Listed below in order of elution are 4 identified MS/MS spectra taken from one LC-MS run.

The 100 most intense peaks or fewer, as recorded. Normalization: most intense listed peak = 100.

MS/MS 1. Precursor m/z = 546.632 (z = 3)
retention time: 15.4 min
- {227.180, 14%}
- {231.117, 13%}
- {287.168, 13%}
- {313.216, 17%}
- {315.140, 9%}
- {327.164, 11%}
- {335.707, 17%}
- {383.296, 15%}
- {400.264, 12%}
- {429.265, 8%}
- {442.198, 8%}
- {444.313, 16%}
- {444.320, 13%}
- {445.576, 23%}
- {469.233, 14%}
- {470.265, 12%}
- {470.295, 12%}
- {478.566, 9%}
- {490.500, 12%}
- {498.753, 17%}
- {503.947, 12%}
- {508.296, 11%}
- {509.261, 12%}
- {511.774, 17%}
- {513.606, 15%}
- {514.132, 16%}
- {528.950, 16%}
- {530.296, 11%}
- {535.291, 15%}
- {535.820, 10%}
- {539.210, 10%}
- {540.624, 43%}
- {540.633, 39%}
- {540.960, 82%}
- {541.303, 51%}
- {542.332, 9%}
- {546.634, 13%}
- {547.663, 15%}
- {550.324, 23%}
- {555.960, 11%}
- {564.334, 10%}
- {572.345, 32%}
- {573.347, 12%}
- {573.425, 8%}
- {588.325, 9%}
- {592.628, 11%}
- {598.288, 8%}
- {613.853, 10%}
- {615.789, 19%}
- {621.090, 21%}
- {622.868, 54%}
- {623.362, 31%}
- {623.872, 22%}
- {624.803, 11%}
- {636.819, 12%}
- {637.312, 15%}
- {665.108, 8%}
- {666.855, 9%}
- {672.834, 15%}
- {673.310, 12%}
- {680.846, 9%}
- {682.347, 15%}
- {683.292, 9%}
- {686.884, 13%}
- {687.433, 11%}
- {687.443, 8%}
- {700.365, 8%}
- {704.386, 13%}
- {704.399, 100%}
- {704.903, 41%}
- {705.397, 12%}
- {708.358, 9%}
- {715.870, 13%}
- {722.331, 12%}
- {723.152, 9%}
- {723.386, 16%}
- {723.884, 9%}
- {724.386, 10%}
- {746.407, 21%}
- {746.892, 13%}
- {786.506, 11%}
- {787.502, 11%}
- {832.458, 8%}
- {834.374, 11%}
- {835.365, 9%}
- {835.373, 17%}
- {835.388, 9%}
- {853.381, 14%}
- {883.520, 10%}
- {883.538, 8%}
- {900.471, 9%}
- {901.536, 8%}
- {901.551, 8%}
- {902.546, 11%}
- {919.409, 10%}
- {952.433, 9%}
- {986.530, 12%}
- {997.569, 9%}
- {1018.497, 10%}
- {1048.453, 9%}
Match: ETYTNKDVDKALLK
P(correct): 0.99
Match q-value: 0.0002
Measured neutral mass: 1636.874 Da
Order taken from the database: E1-T2, N5-K6, D9-K10, A11-K14
Fragment matches:
ion	m/z
y12(2+)	704.399
p-NH3(3+)	540.960
y11(2+)	622.868
p-H2O(3+)	540.624
y12(2+) iso1	704.903
y10(2+)	572.345
y13-NH3(2+)	746.407
y4	444.320
p(3+)	546.634
y7	786.506
b7-H2O	834.374
b12-H2O(2+)	680.846
y8-H2O	883.538
y8	901.536
y6	687.443

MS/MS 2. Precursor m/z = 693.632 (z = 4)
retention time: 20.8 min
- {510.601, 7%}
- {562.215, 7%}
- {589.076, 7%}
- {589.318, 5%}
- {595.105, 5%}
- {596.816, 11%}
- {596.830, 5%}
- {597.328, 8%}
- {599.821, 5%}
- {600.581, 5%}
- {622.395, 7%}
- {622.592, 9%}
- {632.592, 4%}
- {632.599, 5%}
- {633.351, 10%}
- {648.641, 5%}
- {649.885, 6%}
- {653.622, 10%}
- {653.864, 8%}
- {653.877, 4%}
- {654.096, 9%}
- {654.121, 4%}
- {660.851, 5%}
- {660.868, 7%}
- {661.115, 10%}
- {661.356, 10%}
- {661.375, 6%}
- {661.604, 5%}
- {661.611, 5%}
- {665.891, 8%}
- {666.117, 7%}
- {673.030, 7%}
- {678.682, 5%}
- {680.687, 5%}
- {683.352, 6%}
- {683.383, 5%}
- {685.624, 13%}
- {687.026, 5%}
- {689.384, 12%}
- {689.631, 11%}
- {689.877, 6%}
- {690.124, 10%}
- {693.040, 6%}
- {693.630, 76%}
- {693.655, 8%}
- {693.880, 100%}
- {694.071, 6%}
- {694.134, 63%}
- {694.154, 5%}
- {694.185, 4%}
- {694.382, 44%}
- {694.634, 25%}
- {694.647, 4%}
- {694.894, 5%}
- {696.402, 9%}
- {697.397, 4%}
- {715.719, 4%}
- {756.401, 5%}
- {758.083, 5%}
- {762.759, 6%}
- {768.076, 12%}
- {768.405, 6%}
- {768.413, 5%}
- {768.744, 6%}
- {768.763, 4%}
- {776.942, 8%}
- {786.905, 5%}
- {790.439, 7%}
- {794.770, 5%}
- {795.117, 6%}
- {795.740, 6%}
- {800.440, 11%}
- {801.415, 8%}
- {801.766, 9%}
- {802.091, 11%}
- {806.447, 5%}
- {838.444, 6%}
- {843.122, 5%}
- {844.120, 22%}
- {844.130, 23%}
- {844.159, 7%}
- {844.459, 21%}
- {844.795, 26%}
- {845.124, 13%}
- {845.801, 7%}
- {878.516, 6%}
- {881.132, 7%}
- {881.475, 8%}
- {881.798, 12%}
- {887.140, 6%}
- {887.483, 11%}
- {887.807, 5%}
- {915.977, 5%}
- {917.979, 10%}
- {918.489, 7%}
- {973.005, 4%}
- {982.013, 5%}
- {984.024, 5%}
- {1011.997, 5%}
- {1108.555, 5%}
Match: IQKTPQIQVYSRHPPENGKPNILN
P(correct): 0.90
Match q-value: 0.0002
Measured neutral mass: 2770.499 Da
Order taken from the database: I1-Q2, T4-Q6, V9-Y10, S11-H13, E16-N17, G18-N24
Fragment matches:
ion	m/z
p(4+) iso1	693.880
p(4+)	693.630
p(4+) iso2	694.134
p(4+) iso3	694.382
y22(3+) iso2	844.795
y22(3+)	844.120
y22(3+) iso1	844.459
y22(3+) iso3	845.124
p-NH3(4+)	689.384
b15(2+)	887.483
p-NH3(4+) iso1	689.631
y11(2+)	596.816
p-NH3(4+) iso3	690.124
y16(2+)	917.979
b6	696.402
y21(3+)	801.415
b17(3+)	673.030
b13(2+)	790.439
p-NH3(4+) iso2	689.877
y17(2+)	982.013
y14(2+)	786.905
y17-H2O(2+)	973.005

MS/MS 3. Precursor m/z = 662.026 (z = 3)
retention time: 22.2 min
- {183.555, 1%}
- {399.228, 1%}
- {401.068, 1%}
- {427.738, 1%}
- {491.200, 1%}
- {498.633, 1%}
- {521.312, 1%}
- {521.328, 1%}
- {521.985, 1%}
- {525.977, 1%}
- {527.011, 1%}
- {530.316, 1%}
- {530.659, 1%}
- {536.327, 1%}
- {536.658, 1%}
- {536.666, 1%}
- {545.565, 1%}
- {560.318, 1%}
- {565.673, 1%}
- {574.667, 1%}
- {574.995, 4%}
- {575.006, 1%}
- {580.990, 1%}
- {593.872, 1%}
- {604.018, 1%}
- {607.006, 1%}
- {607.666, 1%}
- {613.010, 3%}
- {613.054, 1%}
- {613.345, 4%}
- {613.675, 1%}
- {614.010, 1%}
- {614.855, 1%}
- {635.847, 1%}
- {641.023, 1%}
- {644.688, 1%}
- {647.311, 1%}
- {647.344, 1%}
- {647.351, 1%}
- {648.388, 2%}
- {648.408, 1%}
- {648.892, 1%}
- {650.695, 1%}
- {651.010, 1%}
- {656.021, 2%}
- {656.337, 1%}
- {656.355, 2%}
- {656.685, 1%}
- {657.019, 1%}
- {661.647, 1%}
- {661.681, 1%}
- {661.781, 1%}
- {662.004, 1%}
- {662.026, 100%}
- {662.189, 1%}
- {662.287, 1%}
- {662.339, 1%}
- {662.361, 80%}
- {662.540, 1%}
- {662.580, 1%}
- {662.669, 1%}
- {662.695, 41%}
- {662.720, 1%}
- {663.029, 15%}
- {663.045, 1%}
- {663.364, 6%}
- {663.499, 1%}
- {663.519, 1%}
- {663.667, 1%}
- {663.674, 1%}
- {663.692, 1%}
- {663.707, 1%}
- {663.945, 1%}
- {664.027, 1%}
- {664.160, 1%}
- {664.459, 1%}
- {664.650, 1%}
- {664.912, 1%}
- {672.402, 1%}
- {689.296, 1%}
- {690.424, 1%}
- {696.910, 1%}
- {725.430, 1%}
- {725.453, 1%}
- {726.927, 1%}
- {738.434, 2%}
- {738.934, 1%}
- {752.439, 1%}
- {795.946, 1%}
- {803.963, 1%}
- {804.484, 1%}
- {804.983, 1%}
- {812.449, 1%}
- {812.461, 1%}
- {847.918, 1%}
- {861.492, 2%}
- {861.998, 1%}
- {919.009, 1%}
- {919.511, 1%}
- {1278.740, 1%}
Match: WGQIRRGVTIKPTIDDE
P(correct): 0.99
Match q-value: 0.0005
Measured neutral mass: 1983.056 Da
Order taken from the database: W1-G2, Q3-R6, V8-K11
Fragment matches:
ion	m/z
p(3+)	662.026
p-H2O(3+)	656.021
b13-H2O(2+)	738.434
p-H2O(3+) iso1	656.355
b15(2+)	861.492
b11(2+)	648.388
p-H2O(3+) iso2	656.685
b11(2+) iso1	648.892
b13-H2O(2+) iso1	738.934
b15(2+) iso1	861.998
y4	491.200
b16(2+) iso1	919.511
b16(2+)	919.009
p-NH3(3+)	656.337
y15(3+)	580.990
y6	689.296
b7(2+)	427.738
p-H2O(3+) iso3	657.019
b6(2+)	399.228
b14(2+)	803.963
b12(2+)	696.910
b11-NH3	1278.740

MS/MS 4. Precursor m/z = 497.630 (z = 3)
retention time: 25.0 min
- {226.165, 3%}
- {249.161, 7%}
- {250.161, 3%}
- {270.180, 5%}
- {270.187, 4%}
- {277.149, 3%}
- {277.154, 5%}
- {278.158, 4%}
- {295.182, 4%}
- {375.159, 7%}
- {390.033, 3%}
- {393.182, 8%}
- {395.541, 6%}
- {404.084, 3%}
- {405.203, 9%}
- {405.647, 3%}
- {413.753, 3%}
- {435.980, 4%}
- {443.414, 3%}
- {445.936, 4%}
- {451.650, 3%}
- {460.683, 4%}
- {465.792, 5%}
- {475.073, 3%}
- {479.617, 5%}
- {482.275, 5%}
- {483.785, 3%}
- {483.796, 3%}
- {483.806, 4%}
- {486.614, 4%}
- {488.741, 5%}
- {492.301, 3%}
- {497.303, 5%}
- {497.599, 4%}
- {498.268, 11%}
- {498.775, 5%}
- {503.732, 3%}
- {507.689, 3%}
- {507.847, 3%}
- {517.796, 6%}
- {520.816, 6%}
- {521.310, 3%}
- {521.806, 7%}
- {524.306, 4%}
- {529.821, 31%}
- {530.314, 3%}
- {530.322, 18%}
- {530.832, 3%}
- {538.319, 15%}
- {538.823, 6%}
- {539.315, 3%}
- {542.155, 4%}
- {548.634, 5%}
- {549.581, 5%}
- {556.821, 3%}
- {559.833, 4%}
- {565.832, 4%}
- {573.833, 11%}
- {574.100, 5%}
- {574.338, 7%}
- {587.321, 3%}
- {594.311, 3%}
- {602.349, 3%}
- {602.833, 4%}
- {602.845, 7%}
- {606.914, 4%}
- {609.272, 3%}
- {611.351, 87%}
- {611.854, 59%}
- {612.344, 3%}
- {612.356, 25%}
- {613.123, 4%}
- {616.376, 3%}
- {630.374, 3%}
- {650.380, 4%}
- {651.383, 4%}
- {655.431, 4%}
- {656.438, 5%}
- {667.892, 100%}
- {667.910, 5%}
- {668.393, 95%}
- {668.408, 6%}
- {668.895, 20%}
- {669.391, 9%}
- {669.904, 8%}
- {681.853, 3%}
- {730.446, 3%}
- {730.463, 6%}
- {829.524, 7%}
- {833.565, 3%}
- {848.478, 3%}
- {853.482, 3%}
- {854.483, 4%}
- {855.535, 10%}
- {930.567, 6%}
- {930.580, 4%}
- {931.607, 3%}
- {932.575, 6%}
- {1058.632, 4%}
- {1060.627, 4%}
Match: GVLYQTVSRKVALG
P(correct): 0.99
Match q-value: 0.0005
Measured neutral mass: 1489.868 Da
Order taken from the database: G1-V2, S8-G14
Fragment matches:
ion	m/z
y12(2+)	667.892
y12(2+) iso1	668.393
y11(2+)	611.351
y11(2+) iso1	611.854
y10(2+)	529.821
y11(2+) iso2	612.356
y12(2+) iso2	668.895
y10(2+) iso1	530.322
y12(2+) iso3	669.391
y8	829.524
internal LY-CO	249.161
y9	930.567
y7	730.463
y10-H2O(2+)	520.816
b3	270.180
y9(2+)	465.792
internal LY	277.154
y11-NH3(2+)	602.833
y10	1058.632
y10-NH3(2+)	521.310
y11-H2O(2+)	602.349

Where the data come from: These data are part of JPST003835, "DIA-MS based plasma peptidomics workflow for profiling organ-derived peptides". The sample was sourced from Mus musculus. Experimental condition: material: liver; extract: endogenous peptide extract. The workflow contained no protease digestion step. Measured on timsTOF HT.